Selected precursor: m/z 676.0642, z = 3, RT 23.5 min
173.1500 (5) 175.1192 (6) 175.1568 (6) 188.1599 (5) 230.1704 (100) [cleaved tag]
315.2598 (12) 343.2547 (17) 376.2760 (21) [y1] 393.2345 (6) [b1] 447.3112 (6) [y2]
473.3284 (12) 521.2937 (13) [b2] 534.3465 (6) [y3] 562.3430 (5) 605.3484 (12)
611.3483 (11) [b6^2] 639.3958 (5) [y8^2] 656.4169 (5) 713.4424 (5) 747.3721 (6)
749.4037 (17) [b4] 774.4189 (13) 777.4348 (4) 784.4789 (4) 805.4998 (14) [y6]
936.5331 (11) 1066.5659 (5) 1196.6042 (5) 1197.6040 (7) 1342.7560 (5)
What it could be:
1. (tmt)-YQLDK(tmt)DASISAK(tmt), fair, 75%
2. (tmt)-YQLDK(tmt)DASLSAK(tmt), speculative, 20%
Leucine and isoleucine cannot be told apart here.
Neutral mass: 2025.171 Da

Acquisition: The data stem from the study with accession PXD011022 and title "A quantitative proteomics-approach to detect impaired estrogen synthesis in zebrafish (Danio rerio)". The origin of the sample is Danio rerio. Peptides were produced with trypsin as the protease. The instrument used was Q Exactive.